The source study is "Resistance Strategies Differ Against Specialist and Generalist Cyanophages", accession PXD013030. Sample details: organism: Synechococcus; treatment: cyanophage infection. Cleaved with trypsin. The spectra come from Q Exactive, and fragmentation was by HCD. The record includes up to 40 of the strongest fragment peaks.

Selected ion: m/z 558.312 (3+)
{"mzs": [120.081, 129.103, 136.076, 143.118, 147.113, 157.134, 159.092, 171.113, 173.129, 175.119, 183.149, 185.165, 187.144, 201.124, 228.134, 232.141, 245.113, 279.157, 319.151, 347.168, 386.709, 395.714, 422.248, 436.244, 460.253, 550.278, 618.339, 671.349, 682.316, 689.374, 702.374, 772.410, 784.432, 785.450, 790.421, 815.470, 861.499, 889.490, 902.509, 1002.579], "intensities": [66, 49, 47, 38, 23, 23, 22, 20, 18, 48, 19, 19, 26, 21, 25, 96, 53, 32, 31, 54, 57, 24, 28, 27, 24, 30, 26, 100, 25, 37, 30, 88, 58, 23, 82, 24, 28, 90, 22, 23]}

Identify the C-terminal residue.
Arginine, i.e. R.

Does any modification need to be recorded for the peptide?
Yes, specifically deamidation on N14.

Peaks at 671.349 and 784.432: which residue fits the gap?
Observed 113.083, residue mass 113.084, matched to leucine or isoleucine (L/I).

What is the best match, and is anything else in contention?
RGVFTGATVLNPLN[+0.9840]GR
Conf.: 99%

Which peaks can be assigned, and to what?
175.119 is y1 +R, 232.141 is y2 +G, 347.168 is y3 +N[+0.9840], 460.253 is y4 +L, 279.157 is y5 2+ +P, 671.349 is y6 +N, 784.432 is y7 +L, 618.339 is b6, 689.374 is b7 +A, 790.421 is b8 +T, 395.714 is b8 2+, 889.490 is b9 +V, 1002.579 is b10 +L, 772.410 is b8-H2O, 386.709 is b8-H2O 2+, 436.244 is b9-H2O 2+, 861.499 is a9, 173.129 is int. TV-CO, 201.124 is int. TV, 228.134 is int. LN, 120.081 is F immonium

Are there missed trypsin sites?
n = 1; after R1.

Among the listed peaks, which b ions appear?
b6, b7, b8, b9 and b10.

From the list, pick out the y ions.
y1, y2, y3, y4, y5, y6 and y7.

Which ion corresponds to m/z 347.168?
m/z 347.168, ion y3, the last 3 residues (NGR), charge 1+.